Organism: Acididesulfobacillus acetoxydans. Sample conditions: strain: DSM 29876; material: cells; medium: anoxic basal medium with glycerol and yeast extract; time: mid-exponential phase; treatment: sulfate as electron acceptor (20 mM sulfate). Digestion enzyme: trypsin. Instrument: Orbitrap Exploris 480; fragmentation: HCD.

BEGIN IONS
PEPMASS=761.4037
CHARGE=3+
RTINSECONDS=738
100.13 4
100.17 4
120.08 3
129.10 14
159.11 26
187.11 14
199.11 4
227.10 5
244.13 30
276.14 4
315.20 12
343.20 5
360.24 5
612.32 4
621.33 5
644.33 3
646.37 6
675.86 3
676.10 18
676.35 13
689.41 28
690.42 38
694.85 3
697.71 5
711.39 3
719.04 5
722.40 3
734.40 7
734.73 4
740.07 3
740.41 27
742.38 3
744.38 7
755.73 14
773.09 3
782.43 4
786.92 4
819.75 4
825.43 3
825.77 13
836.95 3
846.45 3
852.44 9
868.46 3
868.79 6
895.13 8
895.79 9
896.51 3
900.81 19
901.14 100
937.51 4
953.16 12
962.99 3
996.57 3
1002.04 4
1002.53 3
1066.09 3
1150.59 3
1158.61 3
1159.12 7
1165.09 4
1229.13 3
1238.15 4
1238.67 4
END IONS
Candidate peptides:
- RSTIYPQM[Oxidation]VGHTIAVHDGRK (90%)
PTMs: oxidation on M8
Formula: C98H160N32O29S
Calculated mass: 2281.1750 Da
Precursor mass error: +6.3 ppm
Matched intensity: 10%
Cleavages seen: 7 of 19
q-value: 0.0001
Source protein: Small ribosomal subunit protein uS19 (rpsS, A0A8S0Y1Z7)
Organism: Acididesulfobacillus acetoxydans
Neutral mass: 2281.189 Da
Order not shown by the fragments: R1-Y5, P6-Q7, M8-H11, T12-I13, H16-D17, G18-K20
Assignments: y1-H2O (129.10), y3 (360.24), y5 (612.32), b5 (621.33), y6 (711.39), prec-CH4SO 3+ (740.07), b13-NH3 2+ (742.38), prec-NH3 3+ (755.73), y7 (782.43), b7 (846.45), y9 (996.57)